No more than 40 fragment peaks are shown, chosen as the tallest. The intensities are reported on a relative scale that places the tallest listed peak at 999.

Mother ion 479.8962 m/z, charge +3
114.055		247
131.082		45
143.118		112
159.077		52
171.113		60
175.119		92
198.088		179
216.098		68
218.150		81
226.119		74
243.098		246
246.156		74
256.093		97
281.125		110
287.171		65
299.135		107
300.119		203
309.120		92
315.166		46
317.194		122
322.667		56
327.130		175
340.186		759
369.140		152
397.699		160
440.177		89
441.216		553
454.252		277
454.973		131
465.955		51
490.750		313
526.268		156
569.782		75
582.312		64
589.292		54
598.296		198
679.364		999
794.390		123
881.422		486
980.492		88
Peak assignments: b(1) = 114.055, int SA-CO = 131.082, int AV-CO = 143.118, int SA = 159.077, int AV = 171.113, y(1) = 175.119, int GSA-H2O = 198.088, int GSA = 216.098, int PQ = 226.119, b(2) = 243.098, y(2) = 246.156, b(3) = 300.119, int GSAV = 315.166, y(3) = 317.194, y(6)++ = 340.186, b(4)-H2O = 369.140, y(7)++ = 397.699, b(5)-H2O = 440.177, y(8)++ = 441.216, y(4) = 454.252, y(9)++ = 490.750, y(10)++ = 526.268, y(11)++ = 569.782, y(5) = 582.312, y(12)-H2O++ = 589.292, y(12)++ = 598.296, y(6) = 679.364, y(7) = 794.390, y(8) = 881.422, y(9) = 980.492
Assignment: (ac)-AEGSAVSDPQHAAR
Estimated probability: 99%
Precursor error: +1.6 ppm | Matched intensity: 86% | Source protein: Gigaxonin (GAN, Q9H2C0) | Position in protein: 2-15 | Order not fixed by the main ion series: none

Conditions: Taxonomy: Homo sapiens. The protein sample was treated with trypsin for digestion. Note that fragmentation was by HCD.